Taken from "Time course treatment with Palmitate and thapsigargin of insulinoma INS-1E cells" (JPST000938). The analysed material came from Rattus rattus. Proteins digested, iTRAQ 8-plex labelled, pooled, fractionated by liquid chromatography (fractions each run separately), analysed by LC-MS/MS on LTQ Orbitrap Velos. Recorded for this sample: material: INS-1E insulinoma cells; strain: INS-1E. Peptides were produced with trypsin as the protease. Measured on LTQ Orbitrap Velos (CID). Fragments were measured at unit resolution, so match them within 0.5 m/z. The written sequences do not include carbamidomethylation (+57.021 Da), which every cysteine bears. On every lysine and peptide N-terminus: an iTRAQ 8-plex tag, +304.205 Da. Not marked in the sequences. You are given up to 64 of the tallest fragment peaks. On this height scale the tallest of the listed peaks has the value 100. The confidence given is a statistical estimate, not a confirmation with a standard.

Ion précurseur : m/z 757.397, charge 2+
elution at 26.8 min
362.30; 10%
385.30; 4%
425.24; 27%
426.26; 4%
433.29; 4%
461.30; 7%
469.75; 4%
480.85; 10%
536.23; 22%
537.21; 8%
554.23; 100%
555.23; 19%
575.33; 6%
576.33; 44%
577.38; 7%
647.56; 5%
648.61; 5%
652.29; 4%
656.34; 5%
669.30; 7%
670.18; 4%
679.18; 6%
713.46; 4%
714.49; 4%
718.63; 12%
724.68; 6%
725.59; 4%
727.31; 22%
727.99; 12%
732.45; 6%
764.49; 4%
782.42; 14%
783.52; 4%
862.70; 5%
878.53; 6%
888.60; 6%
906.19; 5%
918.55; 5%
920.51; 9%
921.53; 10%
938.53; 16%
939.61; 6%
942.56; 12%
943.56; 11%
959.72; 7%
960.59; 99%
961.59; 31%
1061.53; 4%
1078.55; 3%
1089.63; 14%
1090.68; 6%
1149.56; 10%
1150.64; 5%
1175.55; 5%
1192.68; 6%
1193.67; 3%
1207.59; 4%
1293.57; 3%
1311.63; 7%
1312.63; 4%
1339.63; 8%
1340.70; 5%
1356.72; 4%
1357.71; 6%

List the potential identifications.
GVDRIDESYR, 99%

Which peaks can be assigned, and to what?
425.24 = y3+, 554.23 = y4+, 669.30 = y5+, 782.42 = y6+, 938.53 = y7+, 469.75 = y7++, 362.30 = b1+, 461.30 = b2+, 576.33 = b3+, 732.45 = b4+, 960.59 = b6+, 480.85 = b6++, 1089.63 = b7+, 1339.63 = b9+, 536.23 = y4-H2O+, 652.29 = y5-NH3+, 764.49 = y6-H2O+, 920.51 = y7-H2O+, 921.53 = y7-NH3+, 714.49 = b4-H2O+, 942.56 = b6-H2O+, 433.29 = a2+, 426.26 = y3+ isotope, 537.21 = y4-H2O+ isotope, 555.23 = y4+ isotope, 577.38 = b3+ isotope, 670.18 = y5+ isotope, 783.52 = y6+ isotope, 939.61 = y7+ isotope, 961.59 = b6+ isotope, 1090.68 = b7+ isotope, 1340.70 = b9+ isotope

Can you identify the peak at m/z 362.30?
Assignment for m/z 362.30: b1+, i.e. the first residue (G), charge 1+.

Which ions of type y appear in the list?
y3, y4, y5, y6 and y7.